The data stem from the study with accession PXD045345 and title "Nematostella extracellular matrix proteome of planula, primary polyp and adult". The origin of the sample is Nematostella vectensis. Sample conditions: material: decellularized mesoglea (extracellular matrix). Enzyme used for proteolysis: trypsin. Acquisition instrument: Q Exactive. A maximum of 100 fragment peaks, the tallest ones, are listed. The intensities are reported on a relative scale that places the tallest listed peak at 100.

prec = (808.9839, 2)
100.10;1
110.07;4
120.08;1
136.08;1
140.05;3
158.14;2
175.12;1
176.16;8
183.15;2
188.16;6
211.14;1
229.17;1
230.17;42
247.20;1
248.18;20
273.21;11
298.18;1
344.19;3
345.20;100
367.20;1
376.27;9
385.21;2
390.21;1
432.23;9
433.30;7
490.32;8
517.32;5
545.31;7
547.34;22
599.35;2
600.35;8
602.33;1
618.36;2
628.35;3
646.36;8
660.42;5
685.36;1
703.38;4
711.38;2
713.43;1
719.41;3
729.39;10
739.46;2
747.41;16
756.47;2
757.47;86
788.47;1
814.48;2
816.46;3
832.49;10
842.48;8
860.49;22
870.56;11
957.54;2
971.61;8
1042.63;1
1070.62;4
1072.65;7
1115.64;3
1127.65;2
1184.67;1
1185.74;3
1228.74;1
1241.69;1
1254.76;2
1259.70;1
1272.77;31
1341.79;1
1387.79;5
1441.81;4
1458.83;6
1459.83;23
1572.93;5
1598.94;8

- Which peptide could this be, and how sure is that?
  [+229.1629]-N[+0.9840]SLTTLPLGGGK[+229.1629] (0.99)

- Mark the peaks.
  LP-CO internal 183.15 | LP internal 211.14 | whole tag 230.17 | b1 345.20 | y1 376.27 | b2 432.23 | y2 433.30 | y3 490.32 | a3 517.32 | b3 545.31 | y4 547.34 | a4 618.36 | b4-H2O 628.35 | b4 646.36 | y5 660.42 | a5 719.41 | b5-H2O 729.39 | b5 747.41 | y6 757.47 | a6 832.49 | b6-H2O 842.48 | b6 860.49 | y7 870.56 | b7 957.54 | y8 971.61 | a8 1042.63 | b8 1070.62 | y9 1072.65 | b9 1127.65 | b10 1184.67 | y10 1185.74 | b11 1241.69 | y11-H2O 1254.76 | y11 1272.77